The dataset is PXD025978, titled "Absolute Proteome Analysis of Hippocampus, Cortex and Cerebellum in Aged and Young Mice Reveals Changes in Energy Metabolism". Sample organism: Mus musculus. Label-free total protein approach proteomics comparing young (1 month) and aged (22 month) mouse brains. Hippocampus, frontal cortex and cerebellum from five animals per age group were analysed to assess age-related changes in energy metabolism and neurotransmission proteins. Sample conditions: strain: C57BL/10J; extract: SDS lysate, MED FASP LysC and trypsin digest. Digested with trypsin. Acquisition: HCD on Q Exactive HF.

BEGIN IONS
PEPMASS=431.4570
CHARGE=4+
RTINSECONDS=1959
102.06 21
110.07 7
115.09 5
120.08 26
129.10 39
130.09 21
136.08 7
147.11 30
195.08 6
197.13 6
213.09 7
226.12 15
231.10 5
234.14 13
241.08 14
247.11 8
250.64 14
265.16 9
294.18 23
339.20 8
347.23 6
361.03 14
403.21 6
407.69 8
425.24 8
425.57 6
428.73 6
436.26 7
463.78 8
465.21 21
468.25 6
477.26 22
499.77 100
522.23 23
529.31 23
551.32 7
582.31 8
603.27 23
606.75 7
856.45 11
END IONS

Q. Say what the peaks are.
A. 102.06 -> imm E | 120.08 -> imm F | 129.10 -> y(1)-H2O | 130.09 -> y(1)-NH3 | 147.11 -> y(1) | 234.14 -> y(2) | 347.23 -> y(3) | 407.69 -> b(7)^2 | 465.21 -> b(8)^2 | 522.23 -> b(9)^2 | 551.32 -> y(5) | 606.75 -> b(11)-NH3^2

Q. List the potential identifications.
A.
1) DRREAGEDNEGFLSK | very high

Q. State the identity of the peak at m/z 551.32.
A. The peak at m/z 551.32 is y(5): the last 5 residues (GFLSK), charge 1+.

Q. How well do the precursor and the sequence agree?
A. The m/z should be 431.4565 in theory, so the error is +1.2 ppm.

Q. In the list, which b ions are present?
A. b7, b8 and b9.

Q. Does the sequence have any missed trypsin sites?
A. Yes: after R2 and R3 (2 in all).